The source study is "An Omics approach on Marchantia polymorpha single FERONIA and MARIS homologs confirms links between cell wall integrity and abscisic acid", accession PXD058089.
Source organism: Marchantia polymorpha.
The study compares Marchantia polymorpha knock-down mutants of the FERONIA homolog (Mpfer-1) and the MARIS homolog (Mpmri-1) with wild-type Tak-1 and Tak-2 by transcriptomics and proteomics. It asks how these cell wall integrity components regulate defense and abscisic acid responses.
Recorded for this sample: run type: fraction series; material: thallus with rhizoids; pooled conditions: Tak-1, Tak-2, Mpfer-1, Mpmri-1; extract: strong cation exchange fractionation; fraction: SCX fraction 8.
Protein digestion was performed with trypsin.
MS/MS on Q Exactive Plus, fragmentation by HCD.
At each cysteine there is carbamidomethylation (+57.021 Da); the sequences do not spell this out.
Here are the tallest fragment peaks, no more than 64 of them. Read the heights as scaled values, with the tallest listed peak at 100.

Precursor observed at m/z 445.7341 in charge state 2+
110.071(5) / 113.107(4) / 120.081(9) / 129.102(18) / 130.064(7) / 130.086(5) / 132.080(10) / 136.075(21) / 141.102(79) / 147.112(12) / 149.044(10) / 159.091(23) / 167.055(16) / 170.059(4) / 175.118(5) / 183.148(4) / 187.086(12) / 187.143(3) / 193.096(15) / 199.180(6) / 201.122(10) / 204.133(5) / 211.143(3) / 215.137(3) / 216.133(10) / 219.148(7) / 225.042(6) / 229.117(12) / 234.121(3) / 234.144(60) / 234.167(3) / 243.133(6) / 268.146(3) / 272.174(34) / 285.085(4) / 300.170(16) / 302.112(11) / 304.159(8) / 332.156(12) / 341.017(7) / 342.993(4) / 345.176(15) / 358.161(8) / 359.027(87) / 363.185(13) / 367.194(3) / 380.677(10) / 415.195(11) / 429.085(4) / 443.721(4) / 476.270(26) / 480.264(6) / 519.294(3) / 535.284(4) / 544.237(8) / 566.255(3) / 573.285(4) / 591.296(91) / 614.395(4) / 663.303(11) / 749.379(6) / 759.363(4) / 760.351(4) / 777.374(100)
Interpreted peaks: 147.112 is y1 | 234.144 is y2 | 363.185 is y3 | 476.270 is y4 | 591.296 is y5 | 777.374 is y6 | 300.170 is b2 | 415.195 is b3 | 129.102 is y1-18 | 130.086 is y1-17 | 216.133 is y2-18 | 345.176 is y3-18 | 573.285 is y5-18 | 759.363 is y6-18 | 760.351 is y6-17 | 380.677 is y6-17^2 | 272.174 is a2 | 201.122 is internal DL-28 | 215.137 is internal LE-28 | 229.117 is internal DL | 243.133 is internal LE | 302.112 is internal WD | 358.161 is internal DLE | 544.237 is internal WDLE | 159.091 is immonium W
Rank 1: IWDLESK
Confidence: 0.99
Not ruled out: none
Molecular formula: C41H63N9O13; Calculated mass: 889.4545 Da; Bond coverage: 6 of 6; From protein: Uncharacterized protein (AXG93_3096s1080, A0A176W725); Location: 259-265; Precursor neutral mass: 889.454 Da